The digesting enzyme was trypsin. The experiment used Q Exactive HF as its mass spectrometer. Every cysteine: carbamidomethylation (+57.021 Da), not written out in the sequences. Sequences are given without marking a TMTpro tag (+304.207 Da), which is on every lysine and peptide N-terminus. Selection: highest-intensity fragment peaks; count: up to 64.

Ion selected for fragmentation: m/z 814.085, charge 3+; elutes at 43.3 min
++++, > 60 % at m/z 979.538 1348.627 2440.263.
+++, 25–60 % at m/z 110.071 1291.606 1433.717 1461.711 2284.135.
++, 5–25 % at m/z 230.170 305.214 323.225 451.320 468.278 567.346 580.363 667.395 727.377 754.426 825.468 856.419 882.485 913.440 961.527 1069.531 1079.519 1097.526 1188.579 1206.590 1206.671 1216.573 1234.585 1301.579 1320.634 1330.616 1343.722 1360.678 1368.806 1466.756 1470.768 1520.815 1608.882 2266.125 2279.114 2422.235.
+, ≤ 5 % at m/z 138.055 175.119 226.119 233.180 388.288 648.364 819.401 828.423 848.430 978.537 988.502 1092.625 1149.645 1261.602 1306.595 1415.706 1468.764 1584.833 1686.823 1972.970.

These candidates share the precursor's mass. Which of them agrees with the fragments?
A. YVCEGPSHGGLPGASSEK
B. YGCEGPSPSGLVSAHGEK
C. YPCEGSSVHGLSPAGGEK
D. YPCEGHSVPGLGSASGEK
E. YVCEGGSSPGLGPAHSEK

Choice A (YVCEGPSHGGLPGASSEK). Count the b and y ions that match: 24 for A, 4 for B, 4 for C, 7 for D and 11 for E.

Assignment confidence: secure, 99%
Ion assignments: 451.320 [y1] | 580.363 [y2] | 667.395 [y3] | 754.426 [y4] | 825.468 [y5] | 882.485 [y6] | 979.538 [y7] | 1092.625 [y8] | 1149.645 [y9] | 1206.671 [y10] | 1343.722 [y11] | 1584.833 [y14] | 1972.970 [y17] | 468.278 [b1] | 567.346 [b2] | 727.377 [b3] | 856.419 [b4] | 913.440 [b5] | 1097.526 [b7] | 1234.585 [b8] | 1291.606 [b9] | 1348.627 [b10] | 1461.711 [b11] | 1686.823 [b14] | 961.527 [y7-H2O] | 848.430 [y15-H2O++] | 1079.519 [b7-H2O] | 1216.573 [b8-H2O] | 1330.616 [b10-H2O] | 828.423 [a4] | 1069.531 [a7] | 1206.590 [a8] | 1320.634 [a10] | 1433.717 [a11] | 226.119 [int PGA] | 110.071 [imm(H)] | 305.214 [whole tag]